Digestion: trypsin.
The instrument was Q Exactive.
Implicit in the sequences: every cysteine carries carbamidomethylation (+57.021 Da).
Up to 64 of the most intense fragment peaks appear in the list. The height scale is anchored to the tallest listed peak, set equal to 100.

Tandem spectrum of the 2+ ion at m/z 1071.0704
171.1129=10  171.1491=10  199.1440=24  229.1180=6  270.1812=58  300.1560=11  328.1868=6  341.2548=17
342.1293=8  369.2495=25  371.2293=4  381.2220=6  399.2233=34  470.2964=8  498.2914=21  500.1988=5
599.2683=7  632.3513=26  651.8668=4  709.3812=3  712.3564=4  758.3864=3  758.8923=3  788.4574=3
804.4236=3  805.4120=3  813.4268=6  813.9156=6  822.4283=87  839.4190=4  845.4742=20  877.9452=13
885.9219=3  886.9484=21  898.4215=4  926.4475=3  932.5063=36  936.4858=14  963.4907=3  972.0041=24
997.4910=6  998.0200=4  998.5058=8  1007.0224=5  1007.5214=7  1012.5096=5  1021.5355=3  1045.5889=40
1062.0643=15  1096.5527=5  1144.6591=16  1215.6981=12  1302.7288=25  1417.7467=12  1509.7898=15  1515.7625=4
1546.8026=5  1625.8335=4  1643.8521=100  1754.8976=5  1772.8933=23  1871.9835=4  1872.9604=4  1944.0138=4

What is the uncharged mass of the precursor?
Computed: 2140.126 Da. Method: (m/z − 1.00728) × 2.

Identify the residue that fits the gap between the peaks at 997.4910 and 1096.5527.
Difference 99.0617, in line with valine (V) (residue mass 99.0684).

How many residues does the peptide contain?
21 residues.

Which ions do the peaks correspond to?
* 381.2220 = y3 +PHK
* 632.3513 = y6 +PPG
* 788.4574 = y7 +R
* 845.4742 = y8 +G
* 932.5063 = y9 +S
* 1045.5889 = y10 +L
* 1144.6591 = y11 +V
* 1215.6981 = y12 +A
* 1302.7288 = y13 +S
* 651.8668 = y13++
* 1417.7467 = y14 +D
* 709.3812 = y14++
* 1546.8026 = y15 +E
* 1643.8521 = y16 +P
* 822.4283 = y16++
* 1772.8933 = y17 +E
* 886.9484 = y17++
* 936.4858 = y18++ +V
* 972.0041 = y19++ +A
* 1021.5355 = y20++ +V
* 199.1440 = b2 +VV
* 270.1812 = b3 +A
* 369.2495 = b4 +V
* 498.2914 = b5 +E
* 839.4190 = b8 +PED
* 926.4475 = b9 +S
* 997.4910 = b10 +A
* 1096.5527 = b11 +V
* 1509.7898 = b15
* 998.0200 = b20++
* 1625.8335 = y16-H2O
* 813.4268 = y16-H2O++
* 813.9156 = y16-NH3++
* 1754.8976 = y17-H2O
* 877.9452 = y17-H2O++
* 963.4907 = y19-NH3++
* 171.1491 = a2
* 341.2548 = a4
* 470.2964 = a5
* 1062.0643 = precursor-H2O++
* 171.1129 = internal VA
* 229.1180 = internal VE
* 300.1560 = internal AVE
* 342.1293 = internal PED
* 371.2293 = internal SAVL
* 399.2233 = internal VAVE
* 500.1988 = internal PEDSA
* 599.2683 = internal PEDSAV

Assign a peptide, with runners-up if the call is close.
{"VVAVEPEDSAVLSGRPPGPHK": 0.99}

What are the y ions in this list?
y3, y6, y7, y8, y9, y10, y11, y12, y13, y14, y15, y16, y17, y18, y19 and y20.

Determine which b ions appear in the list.
b2, b3, b4, b5, b8, b9, b10, b11, b15 and b20.

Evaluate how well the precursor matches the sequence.
Calculated m/z 1071.0711 implies an error of -0.7 ppm.